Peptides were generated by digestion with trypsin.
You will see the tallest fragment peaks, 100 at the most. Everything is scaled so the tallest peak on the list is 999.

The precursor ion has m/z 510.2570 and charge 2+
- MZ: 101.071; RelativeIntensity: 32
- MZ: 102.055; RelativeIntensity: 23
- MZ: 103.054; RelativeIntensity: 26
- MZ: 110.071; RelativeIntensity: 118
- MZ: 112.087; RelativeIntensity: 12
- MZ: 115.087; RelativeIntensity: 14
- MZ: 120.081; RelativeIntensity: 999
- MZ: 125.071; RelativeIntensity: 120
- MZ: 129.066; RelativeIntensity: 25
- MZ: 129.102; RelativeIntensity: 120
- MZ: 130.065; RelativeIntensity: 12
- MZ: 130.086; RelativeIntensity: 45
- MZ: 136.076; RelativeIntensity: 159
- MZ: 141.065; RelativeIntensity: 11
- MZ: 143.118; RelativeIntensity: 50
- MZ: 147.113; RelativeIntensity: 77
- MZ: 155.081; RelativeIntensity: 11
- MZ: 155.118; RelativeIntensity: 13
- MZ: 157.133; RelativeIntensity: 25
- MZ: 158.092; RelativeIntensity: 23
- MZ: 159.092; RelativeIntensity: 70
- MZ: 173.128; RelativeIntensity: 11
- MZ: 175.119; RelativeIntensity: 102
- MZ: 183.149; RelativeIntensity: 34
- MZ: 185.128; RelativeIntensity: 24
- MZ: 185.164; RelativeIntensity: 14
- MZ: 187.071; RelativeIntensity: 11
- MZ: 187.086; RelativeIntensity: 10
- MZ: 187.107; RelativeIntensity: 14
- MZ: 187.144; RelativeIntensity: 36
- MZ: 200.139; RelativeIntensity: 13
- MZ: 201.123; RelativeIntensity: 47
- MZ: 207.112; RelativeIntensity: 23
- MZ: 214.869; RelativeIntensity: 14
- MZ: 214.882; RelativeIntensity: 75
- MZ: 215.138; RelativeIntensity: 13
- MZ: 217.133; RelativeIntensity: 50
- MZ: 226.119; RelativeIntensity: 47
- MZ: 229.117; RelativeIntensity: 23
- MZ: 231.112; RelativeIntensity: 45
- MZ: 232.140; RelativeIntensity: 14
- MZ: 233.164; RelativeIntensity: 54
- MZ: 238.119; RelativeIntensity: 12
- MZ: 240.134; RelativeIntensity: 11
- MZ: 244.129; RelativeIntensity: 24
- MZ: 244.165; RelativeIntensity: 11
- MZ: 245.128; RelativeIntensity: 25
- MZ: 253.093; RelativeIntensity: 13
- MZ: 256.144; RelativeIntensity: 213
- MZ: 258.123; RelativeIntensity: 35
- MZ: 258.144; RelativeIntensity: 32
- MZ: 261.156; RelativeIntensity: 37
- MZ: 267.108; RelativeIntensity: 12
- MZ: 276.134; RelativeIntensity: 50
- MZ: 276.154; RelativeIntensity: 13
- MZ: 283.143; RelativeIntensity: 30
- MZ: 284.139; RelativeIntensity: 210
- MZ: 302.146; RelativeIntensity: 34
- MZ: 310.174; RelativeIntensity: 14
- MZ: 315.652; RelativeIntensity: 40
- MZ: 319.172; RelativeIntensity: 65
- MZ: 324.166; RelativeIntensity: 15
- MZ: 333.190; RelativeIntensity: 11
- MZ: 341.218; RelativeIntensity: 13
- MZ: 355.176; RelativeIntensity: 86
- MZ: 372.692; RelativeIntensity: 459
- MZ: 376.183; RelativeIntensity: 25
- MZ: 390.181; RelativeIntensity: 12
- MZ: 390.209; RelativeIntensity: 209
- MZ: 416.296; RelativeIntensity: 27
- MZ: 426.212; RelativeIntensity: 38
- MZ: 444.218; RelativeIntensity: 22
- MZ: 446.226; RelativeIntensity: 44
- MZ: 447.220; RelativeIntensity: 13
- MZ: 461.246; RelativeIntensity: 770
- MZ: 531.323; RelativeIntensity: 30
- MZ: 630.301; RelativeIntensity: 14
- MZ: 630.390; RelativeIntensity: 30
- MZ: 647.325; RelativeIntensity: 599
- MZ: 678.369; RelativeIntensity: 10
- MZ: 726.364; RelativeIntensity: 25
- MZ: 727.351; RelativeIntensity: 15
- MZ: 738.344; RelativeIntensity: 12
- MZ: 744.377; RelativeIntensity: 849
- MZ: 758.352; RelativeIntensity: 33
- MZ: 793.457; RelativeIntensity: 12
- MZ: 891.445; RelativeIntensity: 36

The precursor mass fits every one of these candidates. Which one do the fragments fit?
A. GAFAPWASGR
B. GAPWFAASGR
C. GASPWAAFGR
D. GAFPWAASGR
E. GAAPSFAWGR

GAFPWAASGR, choice D.

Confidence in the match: high, 99%
What each peak is: a2 101.071 | imm R-NH3 112.087 | imm F 120.081 | b2 129.066 | y1-NH3 158.092 | imm W 159.092 | y1 175.119 | int(FP-CO) 217.133 | y2 232.140 | int(FP) 245.128 | int(PW-CO) 256.144 | b3-H2O 258.123 | b3 276.134 | int(PW) 284.139 | y3-NH3 302.146 | y6-NH3²⁺ 315.652 | y3 319.172 | y6²⁺ 324.166 | b4-H2O 355.176 | y7²⁺ 372.692 | y4 390.209 | int(PWAA) 426.212 | y5-NH3 444.218 | y8²⁺ 446.226 | y5 461.246 | b6 630.301 | y6 647.325 | y7-H2O 726.364 | y7-NH3 727.351 | y7 744.377 | y8 891.445